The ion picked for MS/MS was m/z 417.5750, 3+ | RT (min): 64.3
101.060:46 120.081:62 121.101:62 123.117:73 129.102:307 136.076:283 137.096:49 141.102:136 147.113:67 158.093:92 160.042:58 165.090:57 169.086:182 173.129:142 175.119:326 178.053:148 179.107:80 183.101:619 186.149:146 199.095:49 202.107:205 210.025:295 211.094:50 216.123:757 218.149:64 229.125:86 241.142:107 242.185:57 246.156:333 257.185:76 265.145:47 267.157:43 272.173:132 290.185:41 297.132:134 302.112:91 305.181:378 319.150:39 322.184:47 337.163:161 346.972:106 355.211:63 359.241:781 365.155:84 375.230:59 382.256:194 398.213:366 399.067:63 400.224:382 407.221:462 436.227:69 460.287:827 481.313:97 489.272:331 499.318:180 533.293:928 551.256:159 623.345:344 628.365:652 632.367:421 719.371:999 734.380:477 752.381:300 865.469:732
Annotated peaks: 175.119 -> y1 | 246.156 -> y2 | 359.241 -> y3 | 460.287 -> y4 | 623.345 -> y5 | 752.381 -> y6 | 865.469 -> y7 | 499.318 -> b5 | 628.365 -> b6 | 158.093 -> y1-NH3 | 229.125 -> y2-NH3 | 734.380 -> y6-H2O | 481.313 -> b5-H2O | 136.076 -> immonium Y
Ranking: {"GSIKIEYTLAR": 0.99}
Mods: none | Precursor mass error: +0.1 ppm | Backbone bonds with an ion: 7 of 10

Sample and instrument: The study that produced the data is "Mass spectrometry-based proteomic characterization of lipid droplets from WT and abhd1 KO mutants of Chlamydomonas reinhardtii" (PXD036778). The sample is from Chlamydomonas reinhardtii. Sample details: material: isolated lipid droplets; treatment: nitrogen starvation; genotype: abhd1-1 knockout. Proteolytic enzyme: trypsin. What were the spectra measured on? Q Exactive HF.